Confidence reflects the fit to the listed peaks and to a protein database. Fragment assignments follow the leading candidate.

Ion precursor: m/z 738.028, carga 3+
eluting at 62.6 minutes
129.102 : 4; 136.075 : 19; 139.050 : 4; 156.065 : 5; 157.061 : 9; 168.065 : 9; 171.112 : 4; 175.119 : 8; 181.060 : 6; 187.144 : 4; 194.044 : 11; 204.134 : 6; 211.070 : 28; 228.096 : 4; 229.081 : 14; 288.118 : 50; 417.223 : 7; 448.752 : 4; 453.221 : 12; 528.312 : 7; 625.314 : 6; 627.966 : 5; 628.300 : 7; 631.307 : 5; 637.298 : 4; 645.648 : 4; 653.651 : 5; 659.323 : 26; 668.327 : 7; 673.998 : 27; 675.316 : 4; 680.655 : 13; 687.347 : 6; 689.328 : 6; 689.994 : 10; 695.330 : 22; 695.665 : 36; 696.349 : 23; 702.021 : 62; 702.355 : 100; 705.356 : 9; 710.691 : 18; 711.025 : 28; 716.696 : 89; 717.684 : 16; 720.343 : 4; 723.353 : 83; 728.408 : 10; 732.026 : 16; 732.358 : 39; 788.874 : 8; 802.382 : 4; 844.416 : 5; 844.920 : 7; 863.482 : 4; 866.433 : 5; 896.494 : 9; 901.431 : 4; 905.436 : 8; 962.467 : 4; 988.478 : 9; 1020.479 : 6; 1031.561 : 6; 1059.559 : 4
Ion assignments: 716.696 [precursor-CH4SO+++], 732.358 [precursor-NH3+++], 136.075 [immonium Y], 732.026 [precursor-H2O+++], 453.221 [y8++], 728.408 [b6], 896.494 [b8], 988.478 [y9-H2O], 905.436 [y8], 417.223 [b3], 528.312 [y5], 204.134 [y2], 1031.561 [a9], 1059.559 [b9], 448.752 [b8++], 129.102 [y1-H2O]
Suggested sequence: YPRPTLPAYM[Oxidation]TPIEPQVGK with a calcium ion in place of two protons (+37.947 Da); the site is not settled, 0.40
Measured neutral mass: 2211.062 Da

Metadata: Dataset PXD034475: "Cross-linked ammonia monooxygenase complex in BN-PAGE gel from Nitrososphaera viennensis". Species of origin: Nitrososphaera viennensis EN76. The sample: strain: EN76; material: membrane protein complex (ammonia monooxygenase band); treatment: DSSO cross-linking; medium: freshwater medium with ammonium chloride and pyruvate, continuous culture; extract: DDM membrane extract, BN-PAGE band 7. Cleaved with trypsin. The instrument was Q Exactive HF, and the fragmentation method was HCD.